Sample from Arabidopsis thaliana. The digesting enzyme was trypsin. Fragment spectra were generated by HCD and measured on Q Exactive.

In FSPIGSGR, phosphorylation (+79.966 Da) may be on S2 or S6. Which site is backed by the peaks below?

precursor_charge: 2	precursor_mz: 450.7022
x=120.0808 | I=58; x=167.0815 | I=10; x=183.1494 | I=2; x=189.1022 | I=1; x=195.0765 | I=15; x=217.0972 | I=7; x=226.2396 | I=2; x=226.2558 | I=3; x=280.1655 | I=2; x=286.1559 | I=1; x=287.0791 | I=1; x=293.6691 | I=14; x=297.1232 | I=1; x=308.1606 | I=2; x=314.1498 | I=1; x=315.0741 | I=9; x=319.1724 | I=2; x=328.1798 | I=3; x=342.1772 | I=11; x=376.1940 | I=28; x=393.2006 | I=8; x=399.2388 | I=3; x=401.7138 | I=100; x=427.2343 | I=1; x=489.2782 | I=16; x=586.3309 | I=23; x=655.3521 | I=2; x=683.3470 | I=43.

The location is S2: FS[+79.9663]PIGSGR. The signal assigned to y(4) at 376.1940, y(5) at 489.2782 and y(6) at 586.3309 is compatible with S2 and not with S6.

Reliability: 99%
Marked peaks: 319.1724: y(3); 376.1940: y(4); 489.2782: y(5); 586.3309: y(6); 293.6691: y(6) 2+; 315.0741: b(2); 655.3521: y(7)-H3PO4; 328.1798: y(7)-H3PO4 2+; 217.0972: b(2)-H3PO4; 314.1498: b(3)-H3PO4; 427.2343: b(4)-H3PO4; 287.0791: a(2); 401.7138: parent-H3PO4 2+; 120.0808: imm. F